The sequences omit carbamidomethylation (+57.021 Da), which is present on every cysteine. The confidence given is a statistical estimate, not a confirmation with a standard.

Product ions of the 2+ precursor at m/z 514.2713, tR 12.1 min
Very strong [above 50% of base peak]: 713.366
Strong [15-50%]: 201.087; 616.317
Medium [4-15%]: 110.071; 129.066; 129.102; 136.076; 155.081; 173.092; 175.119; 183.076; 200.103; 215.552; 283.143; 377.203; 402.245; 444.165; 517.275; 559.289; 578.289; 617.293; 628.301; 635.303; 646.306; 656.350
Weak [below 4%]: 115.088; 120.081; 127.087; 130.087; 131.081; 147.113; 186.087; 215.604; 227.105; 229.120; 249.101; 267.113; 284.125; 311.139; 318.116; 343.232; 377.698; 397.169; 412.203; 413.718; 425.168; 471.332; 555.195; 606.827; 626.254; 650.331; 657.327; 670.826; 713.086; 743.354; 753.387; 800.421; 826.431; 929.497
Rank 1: EALPGGGQAAR picked at isotope +1
Estimated confidence: leaning
Observed mass: 1026.528 Da (M+1 peak)
Peaks accounted for:
ion	m/z
int(PG-CO)	127.087
int(PG)	155.081
a2	173.092
y1	175.119
b2-H2O	183.076
int(GQ)	186.087
int(QA)	200.103
b2	201.087
y6	559.289
y7	616.317
y8	713.366

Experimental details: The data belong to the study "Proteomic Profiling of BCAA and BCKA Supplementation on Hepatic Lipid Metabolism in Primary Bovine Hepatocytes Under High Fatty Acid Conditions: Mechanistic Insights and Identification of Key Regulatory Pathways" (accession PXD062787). The material is from Bos taurus. Protein reduced, alkylated, trypsin digested (S-Trap/SDC), StageTip C18 cleanup; nanoLC (EASY-nLC 1200, PepMap C18 50 cm, 65 min gradient) on Q Exactive HF-X, DDA top-15 HCD, label-free. Digestion was done with trypsin.